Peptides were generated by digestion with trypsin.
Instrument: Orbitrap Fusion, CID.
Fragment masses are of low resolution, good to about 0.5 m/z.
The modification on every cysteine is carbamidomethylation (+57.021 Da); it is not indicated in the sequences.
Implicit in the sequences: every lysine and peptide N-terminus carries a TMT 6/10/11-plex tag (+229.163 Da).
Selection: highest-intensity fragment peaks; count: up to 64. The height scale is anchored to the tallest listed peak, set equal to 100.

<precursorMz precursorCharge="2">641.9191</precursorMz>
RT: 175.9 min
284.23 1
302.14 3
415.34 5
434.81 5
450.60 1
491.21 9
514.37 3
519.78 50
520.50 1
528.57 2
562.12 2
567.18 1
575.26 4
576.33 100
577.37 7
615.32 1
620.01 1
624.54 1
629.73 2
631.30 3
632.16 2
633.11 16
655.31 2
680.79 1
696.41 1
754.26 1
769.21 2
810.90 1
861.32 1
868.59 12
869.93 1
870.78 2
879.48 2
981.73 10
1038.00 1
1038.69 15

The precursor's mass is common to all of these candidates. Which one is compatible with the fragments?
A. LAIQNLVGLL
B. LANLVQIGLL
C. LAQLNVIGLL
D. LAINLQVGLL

Answer: C

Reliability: 0.99
Interpreted peaks: 302.14 [y_3], 415.34 [y_4], 633.11 [precursor-H2O(2+)], 868.59 [b_6], 981.73 [b_7], 1038.69 [b_8]